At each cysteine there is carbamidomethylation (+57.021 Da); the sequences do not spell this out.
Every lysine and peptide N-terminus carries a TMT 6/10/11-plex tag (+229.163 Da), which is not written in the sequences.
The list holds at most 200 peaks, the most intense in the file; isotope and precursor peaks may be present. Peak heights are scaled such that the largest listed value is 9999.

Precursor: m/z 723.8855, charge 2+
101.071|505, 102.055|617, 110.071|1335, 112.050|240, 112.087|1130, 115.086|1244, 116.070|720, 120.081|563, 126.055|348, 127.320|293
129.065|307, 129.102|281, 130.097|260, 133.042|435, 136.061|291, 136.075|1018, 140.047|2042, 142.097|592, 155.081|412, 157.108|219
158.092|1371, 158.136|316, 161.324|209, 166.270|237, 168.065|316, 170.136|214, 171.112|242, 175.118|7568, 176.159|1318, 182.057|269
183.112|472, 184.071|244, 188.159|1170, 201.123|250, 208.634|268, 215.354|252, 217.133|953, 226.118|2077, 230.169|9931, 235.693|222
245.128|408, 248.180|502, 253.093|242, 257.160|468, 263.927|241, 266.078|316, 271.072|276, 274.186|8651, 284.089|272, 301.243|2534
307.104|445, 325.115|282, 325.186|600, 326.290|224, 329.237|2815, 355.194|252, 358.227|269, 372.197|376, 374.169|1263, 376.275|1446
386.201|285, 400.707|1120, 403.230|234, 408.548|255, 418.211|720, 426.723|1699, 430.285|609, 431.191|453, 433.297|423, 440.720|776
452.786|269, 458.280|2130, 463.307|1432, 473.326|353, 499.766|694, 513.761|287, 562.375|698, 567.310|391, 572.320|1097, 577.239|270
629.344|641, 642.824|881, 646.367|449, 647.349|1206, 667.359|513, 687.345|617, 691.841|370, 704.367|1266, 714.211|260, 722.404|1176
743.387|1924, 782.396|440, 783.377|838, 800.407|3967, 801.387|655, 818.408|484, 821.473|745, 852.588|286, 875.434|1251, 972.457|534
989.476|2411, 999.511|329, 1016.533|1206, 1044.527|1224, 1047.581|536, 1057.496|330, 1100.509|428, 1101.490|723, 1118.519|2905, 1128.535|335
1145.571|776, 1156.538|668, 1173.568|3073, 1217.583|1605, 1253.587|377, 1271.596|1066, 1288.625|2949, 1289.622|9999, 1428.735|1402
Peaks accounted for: 175.12 = y1, 274.19 = y2, 403.23 = y3, 647.35 = y5, 704.37 = y6, 818.41 = y7, 875.43 = y8, 989.48 = y9, 1118.52 = y10, 329.24 = b1, 458.28 = b2, 572.32 = b3, 629.34 = b4, 743.39 = b5, 800.41 = b6, 1044.53 = b8, 1173.57 = b9, 157.11 = y1-H2O, 158.09 = y1-NH3, 257.16 = y2-NH3, 386.20 = y3-NH3, 687.35 = y6-NH3, 801.39 = y7-NH3, 400.71 = y7-H2O^2, 972.46 = y9-NH3, 1100.51 = y10-H2O, 1101.49 = y10-NH3, 782.40 = b6-H2O, 783.38 = b6-NH3, 1156.54 = b9-NH3, 301.24 = a1, 430.29 = a2, 1016.53 = a8, 1145.57 = a9, 155.08 = int GP, 217.13 = int PF-CO, 245.13 = int PF, 374.17 = int PFE, 431.19 = int GPFE, 102.06 = immonium E, 112.09 = immonium R-NH3, 120.08 = immonium F, 230.17 = cleaved tag
Interpretation: VENGNGPFEVR (90%)
Chemical formula: C60[13C]4H100N17[15N]O20
Theoretical neutral mass: 1445.7466 Da
Precursor error: +6.8 ppm
Share of listed intensity explained: 56%
Backbone bonds with an ion: 9 of 10
Protein: Laminin G domain-containing protein (NEMVEDRAFT_v1g110991, A7SAH0)
Taxon: Nematostella vectensis

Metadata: Sample: Nematostella vectensis. Sample details: material: decellularized mesoglea (extracellular matrix). For digestion, trypsin was used. Source instrument: Q Exactive.